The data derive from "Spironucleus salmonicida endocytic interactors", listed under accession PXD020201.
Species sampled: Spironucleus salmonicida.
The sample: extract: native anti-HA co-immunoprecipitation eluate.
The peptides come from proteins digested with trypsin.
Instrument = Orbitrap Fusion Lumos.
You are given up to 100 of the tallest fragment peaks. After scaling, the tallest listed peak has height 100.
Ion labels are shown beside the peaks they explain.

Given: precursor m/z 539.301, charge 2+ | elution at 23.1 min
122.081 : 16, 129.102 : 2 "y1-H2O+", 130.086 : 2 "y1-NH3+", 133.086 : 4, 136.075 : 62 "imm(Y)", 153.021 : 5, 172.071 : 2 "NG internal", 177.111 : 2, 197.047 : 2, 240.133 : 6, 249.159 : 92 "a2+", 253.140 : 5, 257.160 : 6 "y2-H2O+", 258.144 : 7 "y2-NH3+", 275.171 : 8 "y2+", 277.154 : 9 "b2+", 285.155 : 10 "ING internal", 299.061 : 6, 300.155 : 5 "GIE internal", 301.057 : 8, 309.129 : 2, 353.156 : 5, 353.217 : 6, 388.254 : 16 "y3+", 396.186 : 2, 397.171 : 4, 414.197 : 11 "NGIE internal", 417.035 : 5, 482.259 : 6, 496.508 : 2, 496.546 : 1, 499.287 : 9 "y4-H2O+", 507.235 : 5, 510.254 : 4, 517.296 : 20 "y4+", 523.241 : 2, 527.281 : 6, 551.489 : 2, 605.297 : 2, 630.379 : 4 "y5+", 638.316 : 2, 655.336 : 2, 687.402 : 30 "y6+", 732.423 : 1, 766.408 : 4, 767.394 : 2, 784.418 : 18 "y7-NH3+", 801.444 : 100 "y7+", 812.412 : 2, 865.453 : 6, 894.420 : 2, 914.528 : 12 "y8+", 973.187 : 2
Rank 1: YINGIELQK (prob. 99%)
Modified residues: none | Molecular formula: C49H80N12O15 | Calculated monoisotopic mass: 1076.5866 Da | Matched intensity: 76% | Backbone bonds with an ion: 7 of 8 | Species: Spironucleus salmonicida | Measured neutral mass: 1076.587 Da | Stretches of unproven order: Q8-K9